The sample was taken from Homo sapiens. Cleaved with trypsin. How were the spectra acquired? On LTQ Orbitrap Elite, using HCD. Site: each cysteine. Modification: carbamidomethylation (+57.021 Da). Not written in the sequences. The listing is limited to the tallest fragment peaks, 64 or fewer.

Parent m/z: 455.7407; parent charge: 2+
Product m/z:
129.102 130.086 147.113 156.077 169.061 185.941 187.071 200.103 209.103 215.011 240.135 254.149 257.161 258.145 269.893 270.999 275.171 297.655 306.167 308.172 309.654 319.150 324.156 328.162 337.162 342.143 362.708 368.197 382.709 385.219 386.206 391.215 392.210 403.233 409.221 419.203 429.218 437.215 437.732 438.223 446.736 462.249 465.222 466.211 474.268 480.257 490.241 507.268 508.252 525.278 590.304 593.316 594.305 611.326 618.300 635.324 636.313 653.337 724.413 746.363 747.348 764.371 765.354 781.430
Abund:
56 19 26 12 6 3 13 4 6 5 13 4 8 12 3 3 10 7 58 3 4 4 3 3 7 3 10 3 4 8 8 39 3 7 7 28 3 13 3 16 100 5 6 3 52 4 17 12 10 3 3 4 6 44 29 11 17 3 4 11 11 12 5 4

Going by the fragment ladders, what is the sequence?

For the precursor at m/z 455.7407 in charge state 2+, the neutral mass is 909.467 Da.

The y-ion series, read from the C-terminus, with a start of 19.018 (water plus a proton):
y1 147.113: +128.095 = K
y2 275.171: +128.058 = Q
y3 403.233: +128.062 = Q
y4 474.268: +71.035 = A
y5 611.326: +137.058 = H
y6 724.413: +113.087 = L/I
y7 781.430: +57.017 = G
Delta mass, final y ion to intact peptide (MH+): 129.04 = E

b ions: N-terminus first, starting mass one proton (1.007):
b 187.071: +186.064 = maybe W, or A + D, or E + G; order not shown
b 437.215: +250.144 = maybe H + L/I; order not shown
b 508.252: +71.037 = A
b 636.313: +128.061 = Q
b 764.371: +128.058 = Q
End of the b ladder to MH+ - H2O: 128.09 = K

Answer: the peptide is EGIHAQQK, with calculated mass 909.467 Da. The masses do not tell L from I, so that choice is not read from the ladders.

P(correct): 99%
Peak labels:
mz,ion
147.113,y1
275.171,y2
403.233,y3
474.268,y4
611.326,y5
306.167,y5++
724.413,y6
362.708,y6++
781.430,y7
391.215,y7++
187.071,b2
437.215,b4
508.252,b5
636.313,b6
764.371,b7
129.102,y1-H2O
130.086,y1-NH3
257.161,y2-H2O
258.145,y2-NH3
385.219,y3-H2O
386.206,y3-NH3
594.305,y5-NH3
297.655,y5-NH3++
382.709,y7-NH3++
169.061,b2-H2O
419.203,b4-H2O
490.241,b5-H2O
618.300,b6-H2O
309.654,b6-H2O++
746.363,b7-H2O
747.348,b7-NH3
409.221,a4
480.257,a5
446.736,precursor-H2O++
200.103,internal AQ
209.103,internal HA
308.172,internal GIH
328.162,internal AQQ
337.162,internal HAQ
465.222,internal HAQQ